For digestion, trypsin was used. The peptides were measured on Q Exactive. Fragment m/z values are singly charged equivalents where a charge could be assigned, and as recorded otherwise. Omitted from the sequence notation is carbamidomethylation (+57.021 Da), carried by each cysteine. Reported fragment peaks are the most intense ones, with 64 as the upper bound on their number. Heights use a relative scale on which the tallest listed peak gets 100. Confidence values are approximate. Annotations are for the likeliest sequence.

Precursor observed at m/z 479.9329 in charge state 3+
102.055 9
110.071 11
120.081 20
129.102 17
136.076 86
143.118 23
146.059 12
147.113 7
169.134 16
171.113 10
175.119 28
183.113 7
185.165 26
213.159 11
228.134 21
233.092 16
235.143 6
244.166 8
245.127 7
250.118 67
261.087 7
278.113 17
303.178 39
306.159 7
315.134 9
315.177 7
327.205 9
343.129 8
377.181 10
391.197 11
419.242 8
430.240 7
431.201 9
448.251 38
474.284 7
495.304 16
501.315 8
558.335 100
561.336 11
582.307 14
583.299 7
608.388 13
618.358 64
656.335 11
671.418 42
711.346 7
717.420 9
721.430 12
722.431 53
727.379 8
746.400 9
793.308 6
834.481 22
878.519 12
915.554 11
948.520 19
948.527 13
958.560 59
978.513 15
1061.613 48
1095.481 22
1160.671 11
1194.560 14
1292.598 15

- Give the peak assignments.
  129.102 y1-H2O, 136.076 immonium Y, 147.113 y1, 244.166 y2, 250.118 a2, 261.087 b2-NH3, 278.113 b2, 315.177 GTR internal, 327.205 y6-H2O++, 377.181 b3, 391.197 LNY internal, 501.315 y4, 558.335 y5, 671.418 y6, 834.481 y7, 948.527 y8, 1061.613 y9, 1160.671 y10

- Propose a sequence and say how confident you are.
  NYVLNYLGTRPK
Match probability: 0.99

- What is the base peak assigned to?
  mz=558.335; ion=y5; description=the last 5 residues (GTRPK), charge 1+